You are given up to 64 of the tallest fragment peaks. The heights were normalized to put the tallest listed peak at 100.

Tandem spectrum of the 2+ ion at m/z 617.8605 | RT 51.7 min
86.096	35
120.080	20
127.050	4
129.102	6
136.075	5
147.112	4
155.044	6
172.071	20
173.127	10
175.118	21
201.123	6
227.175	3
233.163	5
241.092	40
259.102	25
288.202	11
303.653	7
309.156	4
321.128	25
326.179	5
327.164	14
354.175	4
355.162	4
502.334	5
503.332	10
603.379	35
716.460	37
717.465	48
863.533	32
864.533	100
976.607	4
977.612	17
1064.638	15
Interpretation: GNSLFLTTLLR
Confidence in the match: high
Modifications: none
Formula: C56H95N15O16
Share of listed intensity explained: 54%
Order taken from the database: G1-N2, T8-L9
What each peak is:
* 175.118 = y1 +R
* 288.202 = y2 +L
* 502.334 = y4 +TL
* 603.379 = y5 +T
* 716.460 = y6 +L
* 863.533 = y7 +F
* 976.607 = y8 +L
* 172.071 = b2 +GN
* 259.102 = b3 +S
* 155.044 = b2-NH3
* 241.092 = b3-H2O
* 354.175 = b4-H2O
* 355.162 = b4-NH3
* 173.127 = int. SL-CO
* 201.123 = int. SL
* 227.175 = int. LL
* 86.096 = immonium L/I
* 120.080 = immonium F

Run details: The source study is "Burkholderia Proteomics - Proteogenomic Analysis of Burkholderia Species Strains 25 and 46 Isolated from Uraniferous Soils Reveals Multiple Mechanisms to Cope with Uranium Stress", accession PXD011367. Taxonomy: Burkholderia sp. H5.7(2011). Sample conditions: strain: SRS-46; genome: SAMN08567954; material: cells; treatment: untreated (no uranium); dose: 0 µM uranium; time: 1 day; medium: 4 M medium with 0.04% yeast extract. enzyme=trypsin. Source instrument: Q Exactive.